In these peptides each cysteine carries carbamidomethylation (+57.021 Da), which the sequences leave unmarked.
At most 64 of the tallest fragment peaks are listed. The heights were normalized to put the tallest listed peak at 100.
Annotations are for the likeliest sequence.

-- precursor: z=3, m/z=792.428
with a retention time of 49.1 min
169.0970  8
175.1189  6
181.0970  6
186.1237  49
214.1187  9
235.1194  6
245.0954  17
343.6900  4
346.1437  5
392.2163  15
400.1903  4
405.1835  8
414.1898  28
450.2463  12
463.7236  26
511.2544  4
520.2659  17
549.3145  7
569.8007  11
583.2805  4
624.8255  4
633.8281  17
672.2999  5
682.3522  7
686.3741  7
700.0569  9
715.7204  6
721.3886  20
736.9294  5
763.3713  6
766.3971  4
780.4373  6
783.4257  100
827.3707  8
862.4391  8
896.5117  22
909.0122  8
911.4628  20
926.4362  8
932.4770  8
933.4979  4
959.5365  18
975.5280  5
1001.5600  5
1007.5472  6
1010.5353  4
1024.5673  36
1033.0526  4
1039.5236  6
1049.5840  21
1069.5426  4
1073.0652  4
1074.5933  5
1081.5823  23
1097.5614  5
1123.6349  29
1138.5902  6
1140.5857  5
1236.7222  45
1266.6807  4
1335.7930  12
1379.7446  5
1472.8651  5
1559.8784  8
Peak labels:
y1: 175.1189
y3: 450.2463
y4: 549.3145
y5: 686.3741
y5^2: 343.6900
y6: 783.4257
y6^2: 392.2163
y7: 896.5117
y8: 1024.5673
y9: 1123.6349
y10: 1236.7222
y11: 1335.7930
y12^2: 736.9294
y13: 1559.8784
y13^2: 780.4373
y16^2: 909.0122
y17^2: 959.5365
y18^2: 1033.0526
y19^2: 1081.5823
y19^3: 721.3886
b2: 214.1187
y6-NH3: 766.3971
y8-NH3: 1007.5472
y19-CH4SO^2: 1049.5840
y19-NH3^2: 1073.0652
a2: 186.1237
internal PH: 235.1194
internal PM(ox): 245.0954
internal PM(ox)T: 346.1437
Possible peptides:
1. NVPM(ox)TGSISHVLVQLPHVFQR [confident, 99%]
PTMs: oxidation on M4
Calculated mass: 2374.2580 Da
Intensity explained: 64%
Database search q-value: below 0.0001
Protein's organism: Homo sapiens

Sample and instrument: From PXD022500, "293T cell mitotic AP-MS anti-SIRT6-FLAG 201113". Biological source: Homo sapiens. Sample details: strain: HEK293T; material: cells; treatment: paclitaxel (mitotic arrest); time: mitosis; medium: DMEM with 10% fetal bovine serum; extract: anti-FLAG immunoprecipitation, in-gel digest. Enzyme used for proteolysis: trypsin. Fragmentation by HCD; spectra measured on Q Exactive HF.